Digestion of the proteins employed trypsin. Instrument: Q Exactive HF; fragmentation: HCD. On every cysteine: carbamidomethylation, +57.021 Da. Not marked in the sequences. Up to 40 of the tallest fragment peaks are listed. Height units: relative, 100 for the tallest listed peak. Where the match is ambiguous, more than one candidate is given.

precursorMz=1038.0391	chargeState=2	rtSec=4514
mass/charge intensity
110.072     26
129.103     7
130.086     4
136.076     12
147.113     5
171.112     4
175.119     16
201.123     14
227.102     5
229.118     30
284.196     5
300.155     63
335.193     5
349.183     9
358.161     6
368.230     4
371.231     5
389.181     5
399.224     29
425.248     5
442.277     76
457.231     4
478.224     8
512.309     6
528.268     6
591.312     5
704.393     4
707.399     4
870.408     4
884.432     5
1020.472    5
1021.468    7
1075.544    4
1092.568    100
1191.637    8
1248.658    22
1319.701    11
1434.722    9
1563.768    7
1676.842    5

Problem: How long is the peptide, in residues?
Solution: Length: 19 residues.

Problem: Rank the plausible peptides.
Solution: DIAVLEDAGVPYQLLESSR (almost certain, 99%)

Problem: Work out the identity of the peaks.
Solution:
136.076	imm. Y
171.112	internal AV
175.119	y1
201.123	a2
229.118	b2
284.196	internal IAV
300.155	b3
349.183	y3
358.161	internal LED
371.231	a4
389.181	internal PYQ
399.224	b4
457.231	internal VLED
478.224	y4
512.309	b5
591.312	y5
704.393	y6
884.432	b9
1075.544	y9-17
1092.568	y9
1191.637	y10
1248.658	y11
1319.701	y12
1434.722	y13
1563.768	y14
1676.842	y15

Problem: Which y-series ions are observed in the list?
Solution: y1, y3, y4, y5, y6, y9, y10, y11, y12, y13, y14 and y15.